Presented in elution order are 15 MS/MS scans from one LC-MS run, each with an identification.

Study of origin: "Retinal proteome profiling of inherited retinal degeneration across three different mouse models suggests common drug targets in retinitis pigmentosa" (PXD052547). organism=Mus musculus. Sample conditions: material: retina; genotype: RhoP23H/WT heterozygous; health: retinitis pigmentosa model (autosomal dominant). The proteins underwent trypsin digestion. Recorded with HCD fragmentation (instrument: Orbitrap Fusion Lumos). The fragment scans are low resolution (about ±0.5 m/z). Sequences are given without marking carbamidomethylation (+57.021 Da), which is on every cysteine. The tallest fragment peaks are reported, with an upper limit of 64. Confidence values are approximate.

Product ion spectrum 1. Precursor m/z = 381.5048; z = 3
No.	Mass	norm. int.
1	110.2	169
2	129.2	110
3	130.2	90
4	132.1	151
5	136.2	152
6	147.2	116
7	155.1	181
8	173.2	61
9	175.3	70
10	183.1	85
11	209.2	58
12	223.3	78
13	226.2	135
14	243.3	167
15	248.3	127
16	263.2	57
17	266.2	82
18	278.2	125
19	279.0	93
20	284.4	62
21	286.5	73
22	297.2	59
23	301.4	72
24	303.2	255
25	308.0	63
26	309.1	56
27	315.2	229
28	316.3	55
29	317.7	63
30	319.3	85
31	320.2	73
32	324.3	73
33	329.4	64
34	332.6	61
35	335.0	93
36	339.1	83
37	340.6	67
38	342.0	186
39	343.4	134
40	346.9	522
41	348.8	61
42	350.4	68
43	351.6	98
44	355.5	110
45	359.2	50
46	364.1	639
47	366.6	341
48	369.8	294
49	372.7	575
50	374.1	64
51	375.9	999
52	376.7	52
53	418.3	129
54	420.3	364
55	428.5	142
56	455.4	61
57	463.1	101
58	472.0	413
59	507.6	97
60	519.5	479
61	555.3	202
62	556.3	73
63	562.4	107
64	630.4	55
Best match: EASYHHDAGR
Estimated confidence: very strong
Chemical formula: C47H67N17O17 | Calculated mass: 1141.4901 Da | Matched intensity: 37% | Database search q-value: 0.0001
Peak assignments: 175.3 [y1 +R]; 303.2 [y3 +AG]; 418.3 [y4 +D]; 555.3 [y5 +H]; 278.2 [y5²⁺]; 346.9 [y6²⁺ +H]; 428.5 [y7²⁺ +Y]; 472.0 [y8²⁺ +S]; 315.2 [y8³⁺]; 507.6 [y9²⁺ +A]; 183.1 [b2-H2O]; 173.2 [a2]; 375.9 [prec-H2O³⁺]; 110.2 [imm. H]; 136.2 [imm. Y]; 556.3 [y5 M+1]

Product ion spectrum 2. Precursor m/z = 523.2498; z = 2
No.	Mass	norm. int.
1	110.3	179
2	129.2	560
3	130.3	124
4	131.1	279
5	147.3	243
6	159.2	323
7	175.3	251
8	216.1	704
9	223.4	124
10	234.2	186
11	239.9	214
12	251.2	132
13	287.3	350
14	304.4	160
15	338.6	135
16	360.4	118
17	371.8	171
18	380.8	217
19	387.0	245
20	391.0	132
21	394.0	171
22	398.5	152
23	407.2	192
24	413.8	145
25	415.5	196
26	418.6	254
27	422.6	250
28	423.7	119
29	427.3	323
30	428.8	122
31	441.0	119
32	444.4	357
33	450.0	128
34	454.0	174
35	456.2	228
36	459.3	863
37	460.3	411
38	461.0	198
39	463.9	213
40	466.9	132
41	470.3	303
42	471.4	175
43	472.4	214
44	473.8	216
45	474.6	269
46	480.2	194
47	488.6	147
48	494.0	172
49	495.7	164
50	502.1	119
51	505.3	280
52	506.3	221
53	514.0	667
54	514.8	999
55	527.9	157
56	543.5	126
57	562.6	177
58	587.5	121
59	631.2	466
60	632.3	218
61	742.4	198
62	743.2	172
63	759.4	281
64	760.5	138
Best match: SAGAQGDPQSK
Estimated confidence: very strong
Chemical formula: C41H68N14O18 | Calculated mass: 1044.4836 Da | Matched intensity: 38% | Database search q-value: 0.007
Peak assignments: 147.3 [y1 +K]; 234.2 [y2 +S]; 459.3 [y4 +PQ]; 631.2 [y6 +GD]; 759.4 [y7 +Q]; 444.4 [y9²⁺ +GA]; 159.2 [b2 +SA]; 216.1 [b3 +G]; 287.3 [b4 +A]; 472.4 [b6 +QG]; 587.5 [b7 +D]; 129.2 [y1-H2O]; 131.1 [a2]; 514.0 [prec-H2O²⁺]; 632.3 [y6 M+1]; 760.5 [y7 M+1]

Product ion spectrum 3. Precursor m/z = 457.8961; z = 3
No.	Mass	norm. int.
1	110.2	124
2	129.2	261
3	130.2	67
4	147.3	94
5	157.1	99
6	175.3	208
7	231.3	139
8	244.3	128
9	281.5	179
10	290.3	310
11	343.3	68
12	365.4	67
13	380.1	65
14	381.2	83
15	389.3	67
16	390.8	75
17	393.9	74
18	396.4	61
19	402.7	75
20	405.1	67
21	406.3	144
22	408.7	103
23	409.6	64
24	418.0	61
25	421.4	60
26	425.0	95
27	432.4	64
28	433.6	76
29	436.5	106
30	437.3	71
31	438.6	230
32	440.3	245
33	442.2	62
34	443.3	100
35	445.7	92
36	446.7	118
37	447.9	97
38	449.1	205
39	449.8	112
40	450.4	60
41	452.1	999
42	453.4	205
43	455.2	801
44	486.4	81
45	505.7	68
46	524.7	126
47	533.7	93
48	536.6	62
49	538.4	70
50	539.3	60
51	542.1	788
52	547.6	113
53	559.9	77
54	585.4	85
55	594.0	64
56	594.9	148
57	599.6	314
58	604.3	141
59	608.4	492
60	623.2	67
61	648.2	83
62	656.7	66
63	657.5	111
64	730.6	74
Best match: RPAAAASADRDDR
Estimated confidence: very strong
Chemical formula: C53H90N22O21 | Calculated mass: 1370.6651 Da | Matched intensity: 44% | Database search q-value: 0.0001
Peak assignments: 175.3 [y1 +R]; 290.3 [y2 +D]; 405.1 [y3 +D]; 453.4 [y8²⁺]; 524.7 [y10²⁺ +AA]; 559.9 [y11²⁺ +A]; 608.4 [y12²⁺ +P]; 396.4 [b4]; 538.4 [b6 +AA]; 406.3 [b9²⁺ +SAD]; 542.1 [b11²⁺ +RD]; 599.6 [b12²⁺ +D]; 157.1 [y1-H2O]; 129.2 [a1]; 452.1 [prec-H2O³⁺]

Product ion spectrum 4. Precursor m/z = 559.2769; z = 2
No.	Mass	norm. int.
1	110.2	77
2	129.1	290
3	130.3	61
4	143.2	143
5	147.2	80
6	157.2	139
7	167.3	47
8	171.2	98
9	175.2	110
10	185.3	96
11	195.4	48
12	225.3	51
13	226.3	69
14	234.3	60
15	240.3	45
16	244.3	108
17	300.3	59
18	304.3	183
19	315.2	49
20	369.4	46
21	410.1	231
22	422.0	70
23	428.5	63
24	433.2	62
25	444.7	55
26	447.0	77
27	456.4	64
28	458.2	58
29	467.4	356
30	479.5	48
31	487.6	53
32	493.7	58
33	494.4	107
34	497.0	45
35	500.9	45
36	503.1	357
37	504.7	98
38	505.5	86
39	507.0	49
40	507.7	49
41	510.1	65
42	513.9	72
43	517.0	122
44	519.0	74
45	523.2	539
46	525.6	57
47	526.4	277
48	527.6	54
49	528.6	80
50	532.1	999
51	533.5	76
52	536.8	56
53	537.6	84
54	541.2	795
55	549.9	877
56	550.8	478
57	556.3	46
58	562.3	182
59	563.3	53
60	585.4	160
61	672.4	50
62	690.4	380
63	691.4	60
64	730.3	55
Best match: LADKQEEER
Estimated confidence: very strong
Chemical formula: C45H76N14O19 | Calculated mass: 1116.5411 Da | Matched intensity: 34% | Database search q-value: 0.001
Peak assignments: 175.2 [y1 +R]; 304.3 [y2 +E]; 433.2 [y3 +E]; 562.3 [y4 +E]; 690.4 [y5 +Q]; 410.1 [y6²⁺ +K]; 467.4 [y7²⁺ +D]; 503.1 [y8²⁺ +A]; 185.3 [b2 +LA]; 300.3 [b3 +D]; 556.3 [b5 +KQ]; 672.4 [y5-H2O]; 167.3 [b2-H2O]; 157.2 [a2 or y1-H2O]; 549.9 [prec-H2O²⁺]; 563.3 [y4 M+1]; 691.4 [y5 M+1]

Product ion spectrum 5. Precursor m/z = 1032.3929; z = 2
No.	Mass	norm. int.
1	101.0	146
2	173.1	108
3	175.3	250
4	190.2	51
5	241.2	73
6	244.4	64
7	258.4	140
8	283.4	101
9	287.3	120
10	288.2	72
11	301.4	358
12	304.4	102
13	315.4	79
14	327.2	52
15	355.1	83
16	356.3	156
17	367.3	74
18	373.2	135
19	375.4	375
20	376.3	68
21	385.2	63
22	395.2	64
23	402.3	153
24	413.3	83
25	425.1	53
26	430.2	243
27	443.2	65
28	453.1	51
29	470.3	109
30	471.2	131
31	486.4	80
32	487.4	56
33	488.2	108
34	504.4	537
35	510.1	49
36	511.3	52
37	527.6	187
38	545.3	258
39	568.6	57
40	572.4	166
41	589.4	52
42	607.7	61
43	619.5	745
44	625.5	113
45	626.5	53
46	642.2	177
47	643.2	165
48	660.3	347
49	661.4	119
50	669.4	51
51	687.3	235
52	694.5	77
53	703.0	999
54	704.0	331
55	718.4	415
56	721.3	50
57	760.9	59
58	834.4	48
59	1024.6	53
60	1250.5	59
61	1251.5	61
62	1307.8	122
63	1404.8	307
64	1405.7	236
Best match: GDQEDDPGCQEDVDEAER
Estimated confidence: very strong
Chemical formula: C78H118N24O40S | Calculated mass: 2062.7658 Da | Matched intensity: 63% | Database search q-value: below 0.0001
Peak assignments: 175.3 [y1 +R]; 304.4 [y2 +E]; 375.4 [y3 +A]; 504.4 [y4 +E]; 619.5 [y5 +D]; 718.4 [y6 +V]; 1250.5 [y10]; 1307.8 [y11 +G]; 1404.8 [y12 +P]; 703.0 [y12²⁺]; 173.1 [b2 +GD]; 301.4 [b3 +Q]; 430.2 [b4 +E]; 545.3 [b5 +D]; 660.3 [b6 +D]; 287.3 [y2-NH3]; 486.4 [y4-H2O]; 283.4 [b3-H2O]; 413.3 [b4-NH3]; 642.2 [b6-H2O]; 402.3 [a4]; 376.3 [y3 M+1]; 661.4 [b6 M+1]; 1405.7 [y12 M+1]

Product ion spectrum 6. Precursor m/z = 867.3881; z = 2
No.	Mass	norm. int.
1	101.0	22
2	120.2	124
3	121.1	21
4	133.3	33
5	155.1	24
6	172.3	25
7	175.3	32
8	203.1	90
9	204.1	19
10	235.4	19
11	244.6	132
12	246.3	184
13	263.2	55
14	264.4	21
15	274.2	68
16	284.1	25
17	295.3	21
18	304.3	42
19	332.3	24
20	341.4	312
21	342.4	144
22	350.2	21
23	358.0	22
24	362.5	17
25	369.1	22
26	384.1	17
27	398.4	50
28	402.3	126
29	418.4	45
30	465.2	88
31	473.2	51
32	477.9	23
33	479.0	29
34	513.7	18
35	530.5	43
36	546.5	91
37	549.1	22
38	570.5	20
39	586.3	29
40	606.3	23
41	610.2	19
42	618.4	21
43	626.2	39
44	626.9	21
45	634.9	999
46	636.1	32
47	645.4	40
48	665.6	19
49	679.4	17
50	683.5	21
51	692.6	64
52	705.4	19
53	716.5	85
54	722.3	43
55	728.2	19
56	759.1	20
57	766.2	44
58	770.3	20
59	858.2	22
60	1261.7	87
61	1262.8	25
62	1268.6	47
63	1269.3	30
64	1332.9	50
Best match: CLQAGMNQDAVQNER
Estimated confidence: very strong
Chemical formula: C67H112N24O26S2 | Calculated mass: 1732.7621 Da | Matched intensity: 24% | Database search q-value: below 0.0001
Peak assignments: 175.3 [y1 +R]; 304.3 [y2 +E]; 418.4 [y3 +N]; 546.5 [y4 +Q]; 645.4 [y5 +V]; 716.5 [y6 +A]; 1261.7 [y11]; 274.2 [b2 +CL]; 402.3 [b3 +Q]; 473.2 [b4 +A]; 530.5 [b5 +G]; 133.3 [a1]; 246.3 [a2]; 1262.8 [y11 M+1]

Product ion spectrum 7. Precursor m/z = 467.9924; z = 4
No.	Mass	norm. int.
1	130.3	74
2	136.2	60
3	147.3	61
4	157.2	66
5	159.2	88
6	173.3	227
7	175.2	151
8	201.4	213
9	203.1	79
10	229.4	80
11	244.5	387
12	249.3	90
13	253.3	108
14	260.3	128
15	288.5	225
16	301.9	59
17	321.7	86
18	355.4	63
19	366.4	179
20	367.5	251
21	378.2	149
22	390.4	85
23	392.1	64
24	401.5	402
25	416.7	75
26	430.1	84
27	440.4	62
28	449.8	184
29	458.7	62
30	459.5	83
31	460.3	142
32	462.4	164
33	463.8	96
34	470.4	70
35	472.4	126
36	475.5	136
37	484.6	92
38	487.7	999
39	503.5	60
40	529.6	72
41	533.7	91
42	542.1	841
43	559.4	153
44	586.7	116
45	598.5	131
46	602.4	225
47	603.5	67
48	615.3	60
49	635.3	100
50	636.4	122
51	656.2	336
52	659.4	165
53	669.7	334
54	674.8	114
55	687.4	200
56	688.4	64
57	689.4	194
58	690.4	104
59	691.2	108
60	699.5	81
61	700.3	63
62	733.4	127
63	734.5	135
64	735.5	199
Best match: LRDTEHSQDLDSALLR
Estimated confidence: very strong
Chemical formula: C77H129N25O29 | Calculated mass: 1867.9388 Da | Matched intensity: 31% | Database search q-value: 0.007
Peak assignments: 175.2 [y1 +R]; 288.5 [y2 +L]; 401.5 [y3 +L]; 201.4 [y3²⁺]; 472.4 [y4 +A]; 615.3 [b5]; 542.1 [b9²⁺]; 656.2 [b11²⁺ +LD]; 699.5 [b12²⁺ +S]; 157.2 [y1-H2O]; 253.3 [b2-NH3]; 475.5 [b8-H2O²⁺]; 559.4 [y5 or y10²⁺]; 598.5 [b10²⁺ or b5-NH3]; 463.8 [prec-H2O⁴⁺]

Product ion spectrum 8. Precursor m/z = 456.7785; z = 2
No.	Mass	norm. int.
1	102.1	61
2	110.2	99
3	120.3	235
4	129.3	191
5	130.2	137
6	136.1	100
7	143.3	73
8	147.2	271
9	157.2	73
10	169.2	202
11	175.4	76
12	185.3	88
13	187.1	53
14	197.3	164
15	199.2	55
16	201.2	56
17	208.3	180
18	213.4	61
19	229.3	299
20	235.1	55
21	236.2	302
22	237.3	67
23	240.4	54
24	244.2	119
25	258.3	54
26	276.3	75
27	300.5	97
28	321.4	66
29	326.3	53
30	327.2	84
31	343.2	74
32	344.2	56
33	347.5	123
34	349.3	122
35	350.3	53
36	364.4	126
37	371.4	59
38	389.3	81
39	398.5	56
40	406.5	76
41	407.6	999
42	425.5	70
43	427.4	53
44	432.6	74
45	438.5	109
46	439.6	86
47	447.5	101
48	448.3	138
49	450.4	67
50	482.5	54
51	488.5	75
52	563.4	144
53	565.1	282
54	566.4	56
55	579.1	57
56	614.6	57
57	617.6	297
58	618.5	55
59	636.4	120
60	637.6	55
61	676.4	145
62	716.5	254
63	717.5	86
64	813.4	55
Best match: VPVEVLTR
Estimated confidence: very strong
Chemical formula: C41H73N11O12 | Calculated mass: 911.5440 Da | Matched intensity: 34% | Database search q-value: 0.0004
Peak assignments: 175.4 [y1 +R]; 276.3 [y2 +T]; 389.3 [y3 +L]; 488.5 [y4 +V]; 617.6 [y5 +E]; 716.5 [y6 +V]; 407.6 [y7²⁺ +P]; 197.3 [b2 +VP]; 425.5 [b4 +VE]; 157.2 [y1-H2O]; 258.3 [y2-H2O]; 371.4 [y3-H2O]; 169.2 [a2]; 618.5 [y5 M+1]; 717.5 [y6 M+1]

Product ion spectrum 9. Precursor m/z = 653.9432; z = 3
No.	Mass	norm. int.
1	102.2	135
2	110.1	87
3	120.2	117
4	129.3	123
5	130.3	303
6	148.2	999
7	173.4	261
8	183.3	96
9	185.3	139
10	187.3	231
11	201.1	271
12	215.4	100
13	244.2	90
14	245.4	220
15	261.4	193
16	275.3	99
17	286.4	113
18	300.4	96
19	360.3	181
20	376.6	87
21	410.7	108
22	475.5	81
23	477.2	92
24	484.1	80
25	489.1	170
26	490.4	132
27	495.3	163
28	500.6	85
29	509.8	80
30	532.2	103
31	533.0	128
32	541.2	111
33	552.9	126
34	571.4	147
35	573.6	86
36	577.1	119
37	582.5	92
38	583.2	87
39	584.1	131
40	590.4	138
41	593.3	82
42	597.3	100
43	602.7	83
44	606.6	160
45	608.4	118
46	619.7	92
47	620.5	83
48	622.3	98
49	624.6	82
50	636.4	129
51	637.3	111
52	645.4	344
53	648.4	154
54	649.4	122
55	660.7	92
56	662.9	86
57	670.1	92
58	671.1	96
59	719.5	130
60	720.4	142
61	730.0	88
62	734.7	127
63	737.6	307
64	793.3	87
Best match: EIHDLEQTNMEDEDIE
Estimated confidence: very strong
Chemical formula: C79H122N20O36S | Calculated mass: 1958.8051 Da | Matched intensity: 35% | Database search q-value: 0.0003
Peak assignments: 148.2 [y1 +E]; 261.4 [y2 +I]; 495.3 [b4]; 608.4 [b5 +L]; 737.6 [b6 +E]; 484.1 [b8²⁺ +QT]; 541.2 [b9²⁺ +N]; 606.6 [b10²⁺ +M]; 671.1 [b11²⁺ +E]; 793.3 [b13²⁺ +DE]; 130.3 [y1-H2O]; 102.2 [a1]; 215.4 [a2]; 719.5 [b6-H2O or b12-H2O²⁺]; 648.4 [prec-H2O³⁺]; 110.1 [imm. H]

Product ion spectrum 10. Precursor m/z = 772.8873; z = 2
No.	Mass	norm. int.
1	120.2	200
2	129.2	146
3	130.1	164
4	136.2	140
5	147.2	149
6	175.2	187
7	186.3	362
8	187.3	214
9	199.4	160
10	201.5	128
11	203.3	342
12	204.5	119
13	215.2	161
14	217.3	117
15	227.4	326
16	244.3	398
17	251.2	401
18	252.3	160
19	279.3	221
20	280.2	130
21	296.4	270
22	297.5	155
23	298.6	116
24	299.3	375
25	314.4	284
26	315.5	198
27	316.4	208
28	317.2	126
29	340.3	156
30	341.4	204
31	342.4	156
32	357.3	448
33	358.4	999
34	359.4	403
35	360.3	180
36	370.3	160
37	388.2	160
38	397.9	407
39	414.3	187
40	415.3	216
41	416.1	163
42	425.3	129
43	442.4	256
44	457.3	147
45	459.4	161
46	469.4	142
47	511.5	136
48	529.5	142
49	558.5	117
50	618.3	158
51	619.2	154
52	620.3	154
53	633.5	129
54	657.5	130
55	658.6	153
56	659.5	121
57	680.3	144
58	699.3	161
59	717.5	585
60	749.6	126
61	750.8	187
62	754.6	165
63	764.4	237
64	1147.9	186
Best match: GQLVAMDLPMAAGDR
Estimated confidence: strong
Chemical formula: C64H109N19O21S2 | Calculated mass: 1543.7487 Da | Matched intensity: 14% | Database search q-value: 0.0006
Peak assignments: 175.2 [y1 +R]; 620.3 [y6]; 717.5 [y7 +P]; 186.3 [b2 +GQ]; 299.3 [b3 +L]; 469.4 [b5 +VA]; 370.3 [a4]

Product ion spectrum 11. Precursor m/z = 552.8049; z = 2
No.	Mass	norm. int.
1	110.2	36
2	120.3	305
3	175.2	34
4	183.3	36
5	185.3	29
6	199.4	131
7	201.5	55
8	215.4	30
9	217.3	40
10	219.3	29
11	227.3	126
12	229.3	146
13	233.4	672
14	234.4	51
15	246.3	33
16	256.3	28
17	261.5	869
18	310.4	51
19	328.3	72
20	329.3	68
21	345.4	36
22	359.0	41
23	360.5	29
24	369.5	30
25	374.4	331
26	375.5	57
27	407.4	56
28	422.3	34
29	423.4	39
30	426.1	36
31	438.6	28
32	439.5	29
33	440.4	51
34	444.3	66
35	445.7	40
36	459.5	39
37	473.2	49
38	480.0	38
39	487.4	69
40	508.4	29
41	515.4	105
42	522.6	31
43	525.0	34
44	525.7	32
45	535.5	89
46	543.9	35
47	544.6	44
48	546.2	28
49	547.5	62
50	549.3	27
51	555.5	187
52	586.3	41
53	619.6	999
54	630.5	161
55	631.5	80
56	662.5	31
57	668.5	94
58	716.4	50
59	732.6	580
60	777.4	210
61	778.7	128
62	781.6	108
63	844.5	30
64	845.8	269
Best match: LDVFDAVVAR
Estimated confidence: strong
Chemical formula: C50H81N13O15 | Calculated mass: 1103.5975 Da | Matched intensity: 16% | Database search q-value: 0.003
Peak assignments: 175.2 [y1 +R]; 246.3 [y2 +A]; 345.4 [y3 +V]; 444.3 [y4 +V]; 515.4 [y5 +A]; 630.5 [y6 +D]; 777.4 [y7 +F]; 229.3 [b2 +LD]; 120.3 [imm. F]; 631.5 [y6 M+1]

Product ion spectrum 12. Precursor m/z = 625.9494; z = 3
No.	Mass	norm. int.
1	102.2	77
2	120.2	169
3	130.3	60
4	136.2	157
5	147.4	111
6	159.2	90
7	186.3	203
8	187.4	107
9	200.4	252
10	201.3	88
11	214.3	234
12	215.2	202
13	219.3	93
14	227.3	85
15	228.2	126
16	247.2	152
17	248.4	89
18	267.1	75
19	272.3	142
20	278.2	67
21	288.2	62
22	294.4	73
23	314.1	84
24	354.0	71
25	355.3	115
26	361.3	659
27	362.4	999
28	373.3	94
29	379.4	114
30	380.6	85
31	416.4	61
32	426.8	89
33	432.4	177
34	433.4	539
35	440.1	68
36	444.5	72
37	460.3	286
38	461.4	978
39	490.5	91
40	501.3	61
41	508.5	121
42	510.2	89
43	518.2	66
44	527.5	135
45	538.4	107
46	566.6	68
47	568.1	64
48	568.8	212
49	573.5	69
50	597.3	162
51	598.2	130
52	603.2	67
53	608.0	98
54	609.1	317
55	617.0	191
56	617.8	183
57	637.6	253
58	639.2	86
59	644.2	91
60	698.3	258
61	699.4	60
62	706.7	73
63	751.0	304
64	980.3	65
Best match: NISEAELEEYTSTMMK
Estimated confidence: strong
Chemical formula: C78H126N18O31S2 | Calculated mass: 1874.8278 Da | Matched intensity: 12% | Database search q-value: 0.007
Peak assignments: 278.2 [y2 +MK]; 510.2 [y4 +TM]; 597.3 [y5 +S]; 698.3 [y6 +T]; 617.0 [y10²⁺]; 228.2 [b2 +NI]; 644.2 [b6]; 508.5 [b9²⁺ +LEE]; 136.2 [imm. Y]; 699.4 [y6 M+1]

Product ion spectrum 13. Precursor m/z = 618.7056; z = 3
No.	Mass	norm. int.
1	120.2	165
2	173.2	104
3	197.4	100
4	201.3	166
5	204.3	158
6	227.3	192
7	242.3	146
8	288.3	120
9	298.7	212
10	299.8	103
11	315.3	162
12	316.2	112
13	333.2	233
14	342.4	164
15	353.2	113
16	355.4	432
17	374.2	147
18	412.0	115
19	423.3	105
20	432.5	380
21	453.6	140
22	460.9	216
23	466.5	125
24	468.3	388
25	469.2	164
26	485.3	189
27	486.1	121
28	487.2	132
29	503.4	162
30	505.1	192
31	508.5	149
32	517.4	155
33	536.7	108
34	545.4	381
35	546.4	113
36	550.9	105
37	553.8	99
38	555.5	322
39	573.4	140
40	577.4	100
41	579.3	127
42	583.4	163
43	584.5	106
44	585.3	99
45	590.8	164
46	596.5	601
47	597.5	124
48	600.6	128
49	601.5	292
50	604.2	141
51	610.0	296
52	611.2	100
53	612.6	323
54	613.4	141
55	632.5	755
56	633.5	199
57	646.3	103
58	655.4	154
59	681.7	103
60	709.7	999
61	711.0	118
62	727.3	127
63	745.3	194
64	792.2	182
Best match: KLIIQLLDGDLSLVEGK
Estimated confidence: very strong
Chemical formula: C84H148N20O26 | Calculated mass: 1853.0874 Da | Matched intensity: 49% | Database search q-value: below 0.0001
Peak assignments: 204.3 [y2 +GK]; 333.2 [y3 +E]; 432.5 [y4 +V]; 545.4 [y5 +L]; 632.5 [y6 +S]; 745.3 [y7 +L]; 573.4 [y11²⁺]; 242.3 [b2 +KL]; 468.3 [b4 +II]; 596.5 [b5 +Q]; 709.7 [b6 +L]; 412.0 [b7²⁺ +L]; 555.5 [b10²⁺ +DGD]; 655.4 [b12²⁺ +LS]; 315.3 [y3-H2O]; 355.4 [b3 or b6²⁺]; 469.2 [b4 M+1]; 546.4 [y5 M+1]; 597.5 [b5 M+1]; 633.5 [y6 M+1]

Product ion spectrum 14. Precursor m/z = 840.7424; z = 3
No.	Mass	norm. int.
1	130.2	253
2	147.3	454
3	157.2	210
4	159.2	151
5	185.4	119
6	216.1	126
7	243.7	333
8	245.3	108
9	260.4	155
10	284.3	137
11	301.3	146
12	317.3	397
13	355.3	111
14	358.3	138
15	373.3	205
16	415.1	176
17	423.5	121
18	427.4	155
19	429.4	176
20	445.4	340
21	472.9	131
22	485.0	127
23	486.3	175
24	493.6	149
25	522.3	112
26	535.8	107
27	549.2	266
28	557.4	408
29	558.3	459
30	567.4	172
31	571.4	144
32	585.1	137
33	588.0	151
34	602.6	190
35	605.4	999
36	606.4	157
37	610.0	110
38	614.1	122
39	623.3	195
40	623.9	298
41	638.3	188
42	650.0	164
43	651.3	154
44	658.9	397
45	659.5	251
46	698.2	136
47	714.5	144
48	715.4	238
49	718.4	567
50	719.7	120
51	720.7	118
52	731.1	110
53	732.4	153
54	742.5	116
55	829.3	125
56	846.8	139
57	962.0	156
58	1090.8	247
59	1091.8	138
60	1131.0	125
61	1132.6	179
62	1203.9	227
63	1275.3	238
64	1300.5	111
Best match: WNTDNTLGTEIAIEDQICQGLK isolated at M+1
Estimated confidence: strong
Chemical formula: C107H171N29O39S | Calculated mass: 2518.2010 Da | Matched intensity: 38%
Peak assignments: 147.3 [y1 +K]; 260.4 [y2 +L]; 317.3 [y3 +G]; 445.4 [y4 +Q]; 605.4 [y5 +C]; 718.4 [y6 +I]; 602.6 [y10²⁺]; 301.3 [b2 +WN]; 732.4 [b6]; 1132.6 [b10]; 658.9 [b12²⁺ +IA]; 130.2 [y1-NH3]; 427.4 [y4-H2O]; 650.0 [b12-H2O²⁺]; 715.4 [b13²⁺ or b6-NH3]; 606.4 [y5 M+1]

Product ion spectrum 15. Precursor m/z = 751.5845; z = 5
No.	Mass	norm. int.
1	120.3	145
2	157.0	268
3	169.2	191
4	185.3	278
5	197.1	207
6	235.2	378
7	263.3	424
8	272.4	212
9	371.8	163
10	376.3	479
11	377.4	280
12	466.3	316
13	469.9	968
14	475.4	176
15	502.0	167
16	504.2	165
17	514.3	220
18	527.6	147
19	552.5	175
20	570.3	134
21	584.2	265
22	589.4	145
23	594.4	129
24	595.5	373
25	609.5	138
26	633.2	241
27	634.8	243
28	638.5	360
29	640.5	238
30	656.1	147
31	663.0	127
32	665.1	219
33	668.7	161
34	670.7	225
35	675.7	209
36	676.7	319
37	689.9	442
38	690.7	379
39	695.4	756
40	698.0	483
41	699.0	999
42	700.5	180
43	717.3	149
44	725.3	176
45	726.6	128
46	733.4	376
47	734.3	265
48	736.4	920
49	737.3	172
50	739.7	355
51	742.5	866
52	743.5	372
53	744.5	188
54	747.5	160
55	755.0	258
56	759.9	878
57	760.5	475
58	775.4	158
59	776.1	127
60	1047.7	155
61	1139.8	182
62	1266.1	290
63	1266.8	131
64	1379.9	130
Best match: DFLVGPHISLADLVAITELM[Oxidation]HPVGGGCPVFEGHPR
Estimated confidence: strong
Chemical formula: C169H261N45O48S2 | Calculated mass: 3752.8807 Da | Matched intensity: 43% | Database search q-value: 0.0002
Peak assignments: 272.4 [y2 +PR]; 466.3 [y4 +GH]; 595.5 [y5 +E]; 742.5 [y6 +F]; 371.8 [y6²⁺]; 469.9 [y8²⁺ +PV]; 665.1 [y18³⁺]; 736.4 [y20³⁺ +IT]; 759.9 [y21³⁺ +A]; 263.3 [b2 +DF]; 376.3 [b3 +L]; 475.4 [b4 +V]; 689.9 [b13²⁺]; 739.7 [b14²⁺ +V]; 775.4 [b15²⁺ +A]; 725.3 [y6-NH3]; 514.3 [b5-H2O]; 235.2 [a2]; 120.3 [imm. F]; 743.5 [y6 M+1]